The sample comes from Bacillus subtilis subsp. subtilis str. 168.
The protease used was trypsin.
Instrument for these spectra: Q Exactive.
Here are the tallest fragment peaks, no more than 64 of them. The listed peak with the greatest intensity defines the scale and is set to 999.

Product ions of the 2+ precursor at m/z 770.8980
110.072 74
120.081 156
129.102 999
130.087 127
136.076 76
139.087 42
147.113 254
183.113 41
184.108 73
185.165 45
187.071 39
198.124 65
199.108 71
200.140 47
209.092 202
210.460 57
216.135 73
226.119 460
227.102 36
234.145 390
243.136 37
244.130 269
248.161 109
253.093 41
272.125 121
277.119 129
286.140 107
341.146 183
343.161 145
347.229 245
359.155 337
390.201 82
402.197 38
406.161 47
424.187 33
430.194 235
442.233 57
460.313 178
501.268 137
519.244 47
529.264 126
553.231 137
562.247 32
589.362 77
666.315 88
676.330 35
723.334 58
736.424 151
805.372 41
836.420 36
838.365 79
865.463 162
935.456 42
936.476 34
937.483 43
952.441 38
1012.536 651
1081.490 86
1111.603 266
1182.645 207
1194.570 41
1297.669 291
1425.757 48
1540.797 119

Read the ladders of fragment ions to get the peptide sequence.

The 2+ precursor ion, m/z 770.8980, has neutral mass 1539.781 Da.

The y-ion series, read from the C-terminus, with a start of 19.018 (water plus a proton):
y1 147.113: +128.095 = K
y2 234.145: +87.032 = S
y3 347.229: +113.084 = L/I
y4 460.313: +113.084 = L/I
y5 589.362: +129.049 = E
y6 736.424: +147.062 = F
y7 865.463: +129.039 = E
y8 1012.536: +147.073 = F
y9 1111.603: +99.067 = V
y10 1182.645: +71.042 = A
y11 1297.669: +115.024 = D
y12 1425.757: +128.088 = K
From the final y ion to the full peptide (MH+): 115.03 = D

Here is the b series, read from the N-terminus and starting from a proton (1.007):
b2 244.130: +243.123 = a gap (could be D + K, or R + S, in either order)
b3 359.155: +115.025 = D
b4 430.194: +71.039 = A
b5 529.264: +99.070 = V
b6 676.330: +147.066 = F
b7 805.372: +129.042 = E
b8 952.441: +147.069 = F
b9 1081.490: +129.049 = E
b10 1194.570: +113.080 = L/I
(MH+ - H2O) less the final b ion: 328.21 = a gap (residues unknown)

This spectrum was matched to DKDAVFEFEILSK, which has a computed mass of 1539.782 Da. The steps do not tell L from I, so the letters chosen there are not shown by the ladders.

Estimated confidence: 99%
Peak assignments:
mz,ion
147.113,y1
234.145,y2
347.229,y3
460.313,y4
589.362,y5
736.424,y6
865.463,y7
1012.536,y8
1111.603,y9
1182.645,y10
1297.669,y11
1425.757,y12
244.130,b2
359.155,b3
430.194,b4
529.264,b5
676.330,b6
805.372,b7
952.441,b8
1081.490,b9
1194.570,b10
129.102,y1-H2O
130.087,y1-NH3
226.119,b2-H2O
227.102,b2-NH3
341.146,b3-H2O
216.135,a2
402.197,a4
501.268,a5
1540.797,p
187.071,internal DA
243.136,internal EI
277.119,internal FE
286.140,internal DAV
390.201,internal FEI
406.161,internal EFE
424.187,internal FEF
519.244,internal EFEI
553.231,internal FEFE
120.081,Imm-F